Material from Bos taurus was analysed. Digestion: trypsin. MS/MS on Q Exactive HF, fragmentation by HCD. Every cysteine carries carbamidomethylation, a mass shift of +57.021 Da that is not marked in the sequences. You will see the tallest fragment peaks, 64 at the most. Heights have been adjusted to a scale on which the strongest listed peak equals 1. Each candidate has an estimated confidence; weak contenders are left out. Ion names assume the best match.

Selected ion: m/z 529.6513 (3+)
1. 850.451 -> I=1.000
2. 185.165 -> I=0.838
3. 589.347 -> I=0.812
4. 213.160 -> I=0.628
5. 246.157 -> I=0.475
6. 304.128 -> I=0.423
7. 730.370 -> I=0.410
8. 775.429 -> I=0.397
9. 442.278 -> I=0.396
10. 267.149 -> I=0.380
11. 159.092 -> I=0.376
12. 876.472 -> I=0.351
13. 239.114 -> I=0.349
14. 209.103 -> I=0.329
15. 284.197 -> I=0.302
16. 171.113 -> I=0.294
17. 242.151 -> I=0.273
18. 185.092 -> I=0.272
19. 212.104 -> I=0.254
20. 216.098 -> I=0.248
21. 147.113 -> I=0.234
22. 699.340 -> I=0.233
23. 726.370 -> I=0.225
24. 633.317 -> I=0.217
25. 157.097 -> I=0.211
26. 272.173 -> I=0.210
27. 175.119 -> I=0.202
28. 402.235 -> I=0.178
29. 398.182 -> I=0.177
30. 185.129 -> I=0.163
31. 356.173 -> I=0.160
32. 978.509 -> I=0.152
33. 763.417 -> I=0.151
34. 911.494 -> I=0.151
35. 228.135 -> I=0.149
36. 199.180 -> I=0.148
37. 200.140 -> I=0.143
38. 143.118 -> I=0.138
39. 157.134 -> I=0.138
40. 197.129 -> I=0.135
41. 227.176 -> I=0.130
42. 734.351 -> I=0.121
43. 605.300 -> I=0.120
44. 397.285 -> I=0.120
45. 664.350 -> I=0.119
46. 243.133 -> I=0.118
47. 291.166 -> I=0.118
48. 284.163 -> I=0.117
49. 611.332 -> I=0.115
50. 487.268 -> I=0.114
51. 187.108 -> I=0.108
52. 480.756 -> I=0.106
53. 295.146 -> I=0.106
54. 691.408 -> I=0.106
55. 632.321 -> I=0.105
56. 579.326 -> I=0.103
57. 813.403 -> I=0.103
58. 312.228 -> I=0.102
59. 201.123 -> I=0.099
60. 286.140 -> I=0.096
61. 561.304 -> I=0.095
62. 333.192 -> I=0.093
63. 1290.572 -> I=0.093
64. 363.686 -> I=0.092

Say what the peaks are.
175.119 [y1 +R] | 246.157 [y2 +A] | 611.332 [y5 +HLD] | 850.451 [y8 +PAA] | 978.509 [y9 +Q] | 213.160 [b2 +IV] | 312.228 [b3 +V] | 664.350 [y6-H2O] | 480.756 [y9-H2O++] | 185.165 [a2] | 284.197 [int(VAL)] | 397.285 [int(VALL)]

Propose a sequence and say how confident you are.
  IVVALLQPAAHLDAR [near certain, 99%]

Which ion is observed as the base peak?
m/z 850.451 represents y8, namely the last 8 residues (PAAHLDAR), charge 1+.